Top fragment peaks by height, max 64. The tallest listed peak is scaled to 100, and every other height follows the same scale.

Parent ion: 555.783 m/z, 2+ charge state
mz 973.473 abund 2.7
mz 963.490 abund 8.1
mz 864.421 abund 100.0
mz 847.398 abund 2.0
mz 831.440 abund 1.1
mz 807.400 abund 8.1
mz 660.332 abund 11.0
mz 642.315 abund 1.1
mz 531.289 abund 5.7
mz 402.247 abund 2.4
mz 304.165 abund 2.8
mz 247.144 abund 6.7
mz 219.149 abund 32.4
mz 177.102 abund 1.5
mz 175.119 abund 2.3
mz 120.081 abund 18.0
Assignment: FVGFEENIR, confident, 99%
PTMs: none | Elemental formula: C51H75N13O15 | Theoretical neutral mass: 1109.5506 Da | Backbone bonds with an ion: 7 of 8 | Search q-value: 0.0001 | Source protein: Stimulator of interferon genes protein-like (LOC113503665, A0A7E5WMC5) | Protein positions: 150-158 | Order not shown by the fragments: N7-I8
Assigned peaks: y1 = 175.119 | y3 = 402.247 | y4 = 531.289 | y5 = 660.332 | y6 = 807.400 | y7 = 864.421 | y8 = 963.490 | b2 = 247.144 | b3 = 304.165 | y5-H2O = 642.315 | y7-NH3 = 847.398 | a2 = 219.149 | immonium F = 120.081

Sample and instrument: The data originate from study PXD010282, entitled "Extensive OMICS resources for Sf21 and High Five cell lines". The study's record names Spodoptera frugiperda and Trichoplusia ni. Experimental condition: strain: High Five; material: cells; extract: tryptic peptides, high pH reversed-phase prefractionated; method: MaxQuant Andromeda peak list, HCD FTMS. Proteolysis: trypsin. Fragment m/z values are singly charged equivalents where a charge could be assigned, and as recorded otherwise.